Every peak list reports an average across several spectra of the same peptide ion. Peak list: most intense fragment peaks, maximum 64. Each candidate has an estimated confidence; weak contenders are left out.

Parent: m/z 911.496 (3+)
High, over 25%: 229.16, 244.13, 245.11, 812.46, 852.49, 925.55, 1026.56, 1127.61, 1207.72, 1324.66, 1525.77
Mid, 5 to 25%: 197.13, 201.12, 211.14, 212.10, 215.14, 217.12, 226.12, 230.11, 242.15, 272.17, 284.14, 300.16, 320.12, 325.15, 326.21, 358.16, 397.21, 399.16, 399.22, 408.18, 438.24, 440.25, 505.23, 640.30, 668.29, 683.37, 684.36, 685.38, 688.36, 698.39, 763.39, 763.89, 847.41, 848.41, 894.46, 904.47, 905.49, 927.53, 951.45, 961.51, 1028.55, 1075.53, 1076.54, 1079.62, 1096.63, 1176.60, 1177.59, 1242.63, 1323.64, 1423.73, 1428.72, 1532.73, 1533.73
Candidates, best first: {"NRIVTLDIPGKPWDTPQLAAELER": "90%"}
Mods: none; Elemental formula: C122H198N34O37; Calculated mass: 2731.4657 Da; Matched intensity: 49%; Protein: Ribosomal RNA large subunit methyltransferase H (rlmH, P0A8I8); Order not fixed by the main ion series: N1-D7, P9-G10, P16-L18, A19-R24
Identified fragments: int. TL-H2O = 197.13 | int. VT = 201.12 | int. IP = 211.14 | int. TL = 215.14 | int. PQ = 226.12 | int. QL = 242.15 | int. PW = 284.14 | y5-H2O++ = 300.16 | int. PWD = 399.16 | int. TPQL = 440.25 | y6+ = 688.36 | y13++ = 763.39 | y13++ isotope = 763.89 | b7+ = 812.46 | y16++ = 904.47 | parent-H2O+++ = 905.49 | b8+ = 925.55 | y9+ = 1026.56 | b10+ = 1079.62 | y10+ = 1127.61 | b11+ = 1207.72 | y11+ = 1242.63 | y12+ = 1428.72 | y13+ = 1525.77

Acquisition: The sample under study is from Escherichia coli. Tandem mass spectra were obtained by HCD.